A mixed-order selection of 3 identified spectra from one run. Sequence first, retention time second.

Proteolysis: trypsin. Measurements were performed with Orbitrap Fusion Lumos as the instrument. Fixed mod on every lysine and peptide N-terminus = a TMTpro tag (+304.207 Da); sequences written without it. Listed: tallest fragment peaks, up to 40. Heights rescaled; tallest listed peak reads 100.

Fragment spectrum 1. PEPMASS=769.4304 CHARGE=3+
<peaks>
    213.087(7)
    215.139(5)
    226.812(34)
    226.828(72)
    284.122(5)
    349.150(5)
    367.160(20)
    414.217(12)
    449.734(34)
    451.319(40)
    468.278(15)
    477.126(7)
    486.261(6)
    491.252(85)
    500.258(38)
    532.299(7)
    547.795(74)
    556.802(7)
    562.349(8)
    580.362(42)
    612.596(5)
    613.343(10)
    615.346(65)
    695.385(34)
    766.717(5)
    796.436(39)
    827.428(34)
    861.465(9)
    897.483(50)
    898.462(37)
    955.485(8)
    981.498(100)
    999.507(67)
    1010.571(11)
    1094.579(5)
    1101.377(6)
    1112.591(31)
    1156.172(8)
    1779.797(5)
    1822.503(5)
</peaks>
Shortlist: {"YFPDATILALTTN[+0.9840]EK": 0.99}
Peak assignments: y1 = 451.319, y2 = 580.362, y3 = 695.385, y4 = 796.436, y5 = 897.483, y6 = 1010.571, b1 = 468.278, b2 = 615.346, b4 = 827.428, b5 = 898.462, b6 = 999.507, b7 = 1112.591, y2-H2O = 562.349, y7-H2O++ = 532.299, b6-H2O = 981.498, b7-H2O = 1094.579, int. PD = 213.087, int. TI = 215.139, int. PDA = 284.122
Eluted at 89.0 min

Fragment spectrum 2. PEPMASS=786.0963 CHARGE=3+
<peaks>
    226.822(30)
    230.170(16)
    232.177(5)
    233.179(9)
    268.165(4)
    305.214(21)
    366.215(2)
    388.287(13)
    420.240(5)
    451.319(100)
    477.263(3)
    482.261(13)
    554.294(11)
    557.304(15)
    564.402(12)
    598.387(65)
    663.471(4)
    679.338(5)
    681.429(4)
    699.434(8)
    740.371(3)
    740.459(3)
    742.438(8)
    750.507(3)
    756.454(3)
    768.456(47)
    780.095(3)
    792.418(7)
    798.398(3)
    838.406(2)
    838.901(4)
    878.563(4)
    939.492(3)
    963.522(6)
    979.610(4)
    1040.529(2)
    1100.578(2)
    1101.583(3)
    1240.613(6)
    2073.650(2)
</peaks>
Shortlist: {"DGW[+15.9949]LFTAEHTQSVLK": 0.90}
Peak assignments: y1 = 451.319, y2 = 564.402, y3 = 663.471, y4 = 750.507, y5 = 878.563, y6 = 979.610, b1 = 420.240, b2 = 477.263, b3 = 679.338, b4 = 792.418, b5 = 939.492, b6 = 1040.529, b8 = 1240.613, b12-H2O++ = 838.406, b12-NH3++ = 838.901, precursor-H2O+++ = 780.095, cleaved tag = 305.214
Eluted at 74.5 min

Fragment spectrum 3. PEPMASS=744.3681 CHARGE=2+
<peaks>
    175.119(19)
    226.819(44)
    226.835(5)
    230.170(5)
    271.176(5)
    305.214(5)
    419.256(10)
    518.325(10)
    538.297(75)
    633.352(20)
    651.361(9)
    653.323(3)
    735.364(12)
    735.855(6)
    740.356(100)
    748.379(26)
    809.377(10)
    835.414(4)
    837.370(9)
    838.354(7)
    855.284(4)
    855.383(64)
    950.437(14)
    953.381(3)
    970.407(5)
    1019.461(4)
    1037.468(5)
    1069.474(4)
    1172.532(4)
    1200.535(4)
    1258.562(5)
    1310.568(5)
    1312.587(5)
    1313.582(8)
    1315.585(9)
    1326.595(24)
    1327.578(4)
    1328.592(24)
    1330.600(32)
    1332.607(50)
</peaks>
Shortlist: {"NVDN[+0.9840]SDSYLR": 0.99}
Peak assignments: y1 = 175.119, y4 = 538.297, y5 = 653.323, y6 = 740.356, y7 = 855.383, y8 = 970.407, y9 = 1069.474, b1 = 419.256, b2 = 518.325, b3 = 633.352, b4 = 748.379, b5 = 835.414, b6 = 950.437, b7 = 1037.468, b8 = 1200.535, y2-NH3 = 271.176, y7-H2O = 837.370, y7-NH3 = 838.354, y8-NH3 = 953.381, b7-H2O = 1019.461, a8 = 1172.532, precursor-H2O++ = 735.364, precursor-NH3++ = 735.855, cleaved tag = 305.214
Eluted at 45.6 min